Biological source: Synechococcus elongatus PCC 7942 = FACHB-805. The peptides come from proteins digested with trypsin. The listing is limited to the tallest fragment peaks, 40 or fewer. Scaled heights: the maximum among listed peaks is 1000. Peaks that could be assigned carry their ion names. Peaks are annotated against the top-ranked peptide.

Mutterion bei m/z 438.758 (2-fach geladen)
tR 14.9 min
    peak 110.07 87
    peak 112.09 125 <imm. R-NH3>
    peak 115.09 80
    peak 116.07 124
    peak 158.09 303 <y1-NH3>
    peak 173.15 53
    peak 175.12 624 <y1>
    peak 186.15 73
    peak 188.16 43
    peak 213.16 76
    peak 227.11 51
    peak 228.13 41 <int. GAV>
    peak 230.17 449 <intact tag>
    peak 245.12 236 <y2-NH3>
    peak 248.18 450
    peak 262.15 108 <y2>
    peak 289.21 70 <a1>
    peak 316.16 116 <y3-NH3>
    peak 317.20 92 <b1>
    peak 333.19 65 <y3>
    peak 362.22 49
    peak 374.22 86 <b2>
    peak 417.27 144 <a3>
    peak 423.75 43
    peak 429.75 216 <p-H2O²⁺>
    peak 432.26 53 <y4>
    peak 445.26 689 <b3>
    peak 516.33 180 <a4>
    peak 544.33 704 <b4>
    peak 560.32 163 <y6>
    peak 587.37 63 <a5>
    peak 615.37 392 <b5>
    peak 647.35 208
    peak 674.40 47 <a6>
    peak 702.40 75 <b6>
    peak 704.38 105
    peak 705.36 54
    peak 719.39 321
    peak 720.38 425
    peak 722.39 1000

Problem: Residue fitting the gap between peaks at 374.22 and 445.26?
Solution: The gap equals 71.04 and corresponds to alanine (A), which has a residue mass of 71.04.

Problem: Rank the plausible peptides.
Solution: (tmt)-SGAVASR
Certainty: 99%
Alternative assignments: none found

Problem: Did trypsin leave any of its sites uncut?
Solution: It has none.

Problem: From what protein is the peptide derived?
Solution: Phycocyanin linker protein 9K (Synpcc7942_1051, Q31PD8), residues 12 to 18.